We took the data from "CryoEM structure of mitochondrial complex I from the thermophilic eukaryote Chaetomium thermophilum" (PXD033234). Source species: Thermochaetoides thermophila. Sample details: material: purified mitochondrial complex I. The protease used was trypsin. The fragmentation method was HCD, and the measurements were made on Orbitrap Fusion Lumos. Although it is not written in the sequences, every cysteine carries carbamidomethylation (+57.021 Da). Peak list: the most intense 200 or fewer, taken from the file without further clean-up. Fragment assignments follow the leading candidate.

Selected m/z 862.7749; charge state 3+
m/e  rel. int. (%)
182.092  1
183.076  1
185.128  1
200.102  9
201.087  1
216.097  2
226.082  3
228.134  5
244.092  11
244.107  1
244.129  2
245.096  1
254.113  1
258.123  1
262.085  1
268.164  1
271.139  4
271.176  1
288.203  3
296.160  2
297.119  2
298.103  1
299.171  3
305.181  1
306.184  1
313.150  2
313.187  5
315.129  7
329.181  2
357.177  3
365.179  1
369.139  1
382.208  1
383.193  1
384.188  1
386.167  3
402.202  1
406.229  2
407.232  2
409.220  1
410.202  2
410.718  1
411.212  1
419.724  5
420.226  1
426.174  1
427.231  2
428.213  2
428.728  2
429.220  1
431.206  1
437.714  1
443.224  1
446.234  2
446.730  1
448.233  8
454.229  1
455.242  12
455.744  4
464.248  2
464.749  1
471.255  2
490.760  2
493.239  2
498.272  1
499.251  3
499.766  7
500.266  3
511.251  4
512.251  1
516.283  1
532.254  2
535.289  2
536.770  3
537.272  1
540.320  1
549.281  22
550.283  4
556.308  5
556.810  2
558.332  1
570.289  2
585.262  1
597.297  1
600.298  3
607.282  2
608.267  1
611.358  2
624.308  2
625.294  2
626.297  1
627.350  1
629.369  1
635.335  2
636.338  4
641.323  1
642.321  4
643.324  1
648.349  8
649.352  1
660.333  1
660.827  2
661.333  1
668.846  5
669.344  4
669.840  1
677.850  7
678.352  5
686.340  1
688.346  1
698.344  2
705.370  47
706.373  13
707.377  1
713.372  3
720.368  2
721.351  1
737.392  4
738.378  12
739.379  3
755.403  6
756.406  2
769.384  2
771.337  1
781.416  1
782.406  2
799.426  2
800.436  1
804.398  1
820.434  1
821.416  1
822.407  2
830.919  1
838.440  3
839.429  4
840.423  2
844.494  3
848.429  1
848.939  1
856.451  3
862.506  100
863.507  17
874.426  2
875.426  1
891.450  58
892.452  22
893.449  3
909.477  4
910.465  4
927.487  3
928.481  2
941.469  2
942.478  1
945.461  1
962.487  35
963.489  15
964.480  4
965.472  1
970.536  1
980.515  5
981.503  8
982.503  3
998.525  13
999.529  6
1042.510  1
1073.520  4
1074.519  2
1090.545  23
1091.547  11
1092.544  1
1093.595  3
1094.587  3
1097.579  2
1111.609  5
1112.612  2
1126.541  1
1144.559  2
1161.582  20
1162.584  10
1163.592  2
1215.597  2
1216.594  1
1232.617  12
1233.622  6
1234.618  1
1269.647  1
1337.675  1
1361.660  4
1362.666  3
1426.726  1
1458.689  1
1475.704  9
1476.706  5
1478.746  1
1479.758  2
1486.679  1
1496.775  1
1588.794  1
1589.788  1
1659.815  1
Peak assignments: 182.092 b2-H2O, 183.076 b2-NH3, 185.128 AL internal, 200.102 b2, 201.087 EA internal, 216.097 NT internal, 226.082 NE-H2O internal, 228.134 LN internal, 244.092 NE internal, 244.107 WG internal, 244.129 TAA internal, 245.096 NE internal iso1, 258.123 AW internal, 262.085 TC internal, 271.139 AAQ internal, 271.176 y2-NH3, 288.203 y2, 296.160 b3-NH3, 297.119 NEA-H2O internal, 299.171 ALN internal, 313.187 b3, 315.129 NEA internal, 329.181 LNT internal, 357.177 INE internal, 386.167 NEAA internal, 409.220 b4-H2O, 410.202 b4-NH3, 427.231 b4, 428.213 AINE internal, 429.220 AINE internal iso1, 431.206 y3-NH3, 437.714 y7-NH3++, 443.224 LNTN internal, 448.233 y3, 511.251 b5-NH3, 512.251 b5-NH3 iso1, 532.254 y4-NH3, 536.770 y9-H2O++, 537.272 y9-H2O++ iso1, 549.281 y4, 550.283 y4 iso1, 624.308 b6-H2O, 625.294 b6-NH3, 626.297 b6-NH3 iso1, 642.321 b6, 643.324 b6 iso1, 648.349 y5, 649.352 y5 iso1, 688.346 y6-NH3, 705.370 y6, 706.373 y6 iso1, 707.377 y6 iso2, 737.392 b7-H2O, 738.378 b7-NH3, 739.379 b7-NH3 iso1, 755.403 b7, 756.406 b7 iso1, 821.416 y15-H2O++, 838.440 b8-H2O, 839.429 b8-NH3, 856.451 b8, 874.426 y7-NH3, 875.426 y7-NH3 iso1, 891.450 y7, 892.452 y7 iso1, 893.449 y7 iso2, 909.477 b9-H2O, 910.465 b9-NH3, 927.487 b9, 945.461 y8-NH3, 962.487 y8, 963.489 y8 iso1, 964.480 y18-NH3++, 970.536 a10, 980.515 b10-H2O, 981.503 b10-NH3, 982.503 b10-NH3 iso1, 998.525 b10, 999.529 b10 iso1, 1073.520 y9-NH3, 1074.519 y9-NH3 iso1, 1090.545 y9, 1091.547 y9 iso1, 1092.544 y9 iso2, 1093.595 b11-H2O, 1094.587 b11-NH3, 1111.609 b11, 1112.612 b11 iso1, 1144.559 y10-NH3, 1161.582 y10, 1162.584 y10 iso1, 1163.592 y10 iso2, 1215.597 y11-NH3, 1216.594 y11-NH3 iso1, 1232.617 y11, 1233.622 y11 iso1, 1234.618 y11 iso2, 1337.675 b13-NH3, 1361.660 y12, 1362.666 y12 iso1, 1458.689 y13-NH3, 1475.704 y13, 1476.706 y13 iso1, 1478.746 b15-H2O, 1479.758 b15-H2O iso1, 1496.775 b15, 1588.794 y14, 1589.788 y14 iso1, 1659.815 y15
Best hit: QALNTNITAAINEAAQAWGVTCLR (prob. 99%)
Chemical formula: C110H180N34O36S
Calculated mass: 2585.3020 Da
Precursor mass error: +0.3 ppm
Explained intensity: 67%
From protein: Prohibitin-like protein (CTHT_0041710, G0SAB8)
Organism: Chaetomium thermophilum
Order taken from the database: Q1-A2, T5-N6, L23-R24